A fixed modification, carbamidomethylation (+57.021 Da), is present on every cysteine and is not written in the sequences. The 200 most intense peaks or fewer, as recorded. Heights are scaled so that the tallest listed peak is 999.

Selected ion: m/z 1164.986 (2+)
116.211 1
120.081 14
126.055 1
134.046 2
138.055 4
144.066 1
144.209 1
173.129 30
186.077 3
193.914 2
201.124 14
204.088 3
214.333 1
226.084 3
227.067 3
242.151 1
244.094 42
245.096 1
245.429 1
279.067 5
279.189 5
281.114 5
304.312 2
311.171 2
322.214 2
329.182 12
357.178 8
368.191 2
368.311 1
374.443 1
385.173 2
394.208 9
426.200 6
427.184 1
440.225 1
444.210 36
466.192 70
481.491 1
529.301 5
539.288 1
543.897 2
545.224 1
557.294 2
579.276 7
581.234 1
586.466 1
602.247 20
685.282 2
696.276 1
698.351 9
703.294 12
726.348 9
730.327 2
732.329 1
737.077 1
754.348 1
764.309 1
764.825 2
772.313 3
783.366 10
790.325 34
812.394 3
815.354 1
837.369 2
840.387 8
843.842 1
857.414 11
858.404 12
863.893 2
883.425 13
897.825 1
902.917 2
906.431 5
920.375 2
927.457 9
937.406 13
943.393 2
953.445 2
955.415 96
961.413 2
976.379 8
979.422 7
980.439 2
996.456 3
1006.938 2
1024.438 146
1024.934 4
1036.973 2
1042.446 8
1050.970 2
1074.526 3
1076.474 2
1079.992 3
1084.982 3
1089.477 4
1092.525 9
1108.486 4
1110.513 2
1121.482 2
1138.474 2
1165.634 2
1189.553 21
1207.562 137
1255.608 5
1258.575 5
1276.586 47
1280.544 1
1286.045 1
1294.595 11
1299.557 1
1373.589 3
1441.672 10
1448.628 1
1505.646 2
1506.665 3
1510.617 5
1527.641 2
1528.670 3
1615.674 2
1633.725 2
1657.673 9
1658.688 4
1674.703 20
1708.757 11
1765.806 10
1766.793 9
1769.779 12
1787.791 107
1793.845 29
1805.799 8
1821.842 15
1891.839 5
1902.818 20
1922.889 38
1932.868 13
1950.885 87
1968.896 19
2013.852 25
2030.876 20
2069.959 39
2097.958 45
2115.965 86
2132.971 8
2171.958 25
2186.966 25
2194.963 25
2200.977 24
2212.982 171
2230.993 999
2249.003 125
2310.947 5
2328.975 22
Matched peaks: nothing assigned
Top candidate: no reliable match
Measured neutral mass: 2327.957 Da

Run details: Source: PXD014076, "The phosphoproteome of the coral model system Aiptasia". Biological source: Exaiptasia diaphana. Proteolytic enzyme: trypsin. Charge deconvolution was applied to those fragments whose charge was readable.